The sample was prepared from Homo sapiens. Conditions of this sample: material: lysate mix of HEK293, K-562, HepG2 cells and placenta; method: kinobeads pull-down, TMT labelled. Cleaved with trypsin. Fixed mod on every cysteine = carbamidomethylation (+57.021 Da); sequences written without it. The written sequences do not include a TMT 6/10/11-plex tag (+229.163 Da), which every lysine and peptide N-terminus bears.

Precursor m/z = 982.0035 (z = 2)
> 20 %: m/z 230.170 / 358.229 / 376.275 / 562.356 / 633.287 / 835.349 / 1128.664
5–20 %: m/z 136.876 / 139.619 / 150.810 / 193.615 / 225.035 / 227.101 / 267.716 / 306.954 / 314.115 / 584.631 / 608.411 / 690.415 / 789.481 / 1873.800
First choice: QCDSDPELVQWK
Match probability: 0.99
Could also be: nothing close
Mods: only the fixed ones
Mass error: +0.1 ppm
Explained intensity: 81%
Bonds covered: 7 of 11
Protein's organism: Homo sapiens
Measured neutral mass: 1961.992 Da
Peptide ends: one end was not made by the enzyme
Marked peaks:
m/z 227.101: internal-PE
m/z 230.170: cleaved tag
m/z 358.229: b1
m/z 376.275: y1
m/z 562.356: y2
m/z 633.287: b3
m/z 690.415: y3
m/z 789.481: y4
m/z 835.349: b5
m/z 1128.664: y7